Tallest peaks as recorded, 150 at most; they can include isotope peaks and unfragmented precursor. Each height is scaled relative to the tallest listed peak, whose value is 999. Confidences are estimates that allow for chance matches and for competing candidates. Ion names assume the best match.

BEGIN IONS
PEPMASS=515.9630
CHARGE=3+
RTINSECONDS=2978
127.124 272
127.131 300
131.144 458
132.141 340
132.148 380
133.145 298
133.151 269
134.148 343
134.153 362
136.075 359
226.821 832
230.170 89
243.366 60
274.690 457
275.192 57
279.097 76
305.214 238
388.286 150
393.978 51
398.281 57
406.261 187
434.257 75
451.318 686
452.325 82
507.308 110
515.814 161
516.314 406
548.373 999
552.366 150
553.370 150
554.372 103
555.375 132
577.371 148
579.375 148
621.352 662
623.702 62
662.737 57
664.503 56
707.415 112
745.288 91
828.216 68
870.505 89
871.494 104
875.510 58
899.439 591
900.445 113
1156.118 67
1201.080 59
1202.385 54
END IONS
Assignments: 127.124: reporter, 127.131: reporter, 131.144: reporter, 132.141: reporter, 132.148: reporter, 133.145: reporter, 133.151: reporter, 134.148: reporter, 134.153: reporter, 136.075: imm. Y, 274.690: y2²⁺, 275.192: y2²⁺ iso1, 279.097: int(YD), 305.214: intact tag, 406.261: b1, 451.318: y1, 452.325: y1 iso1, 507.308: b2, 548.373: y2, 621.352: b3, 899.439: b5, 900.445: b5 iso1
Top hit: [TMTpro]-TTNYDVPK[TMTpro]
Assignment confidence: near certain, 99%
Modified residues: a TMTpro tag on the N-terminus and a TMTpro tag on K8 | Molecular formula: C57[13C]14H114N12[15N]4O21 | Share of listed intensity explained: 68% | Cleavages seen: 6 of 7 | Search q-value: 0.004 | Protein: Flagellar M-ring protein (fliF, Q6MHY0) | Residues: 337-344 | Protein's organism: Bdellovibrio bacteriovorus

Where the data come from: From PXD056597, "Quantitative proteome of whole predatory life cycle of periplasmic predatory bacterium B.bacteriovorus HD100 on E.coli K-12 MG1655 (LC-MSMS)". Sample species: Bdellovibrio bacteriovorus HD100. The sample: strain: HD100 and K-12 MG1655; material: cell pellet; genotype: wild type; medium: Ca/HEPES buffer. Digested with trypsin. Acquisition instrument: Orbitrap Fusion Lumos.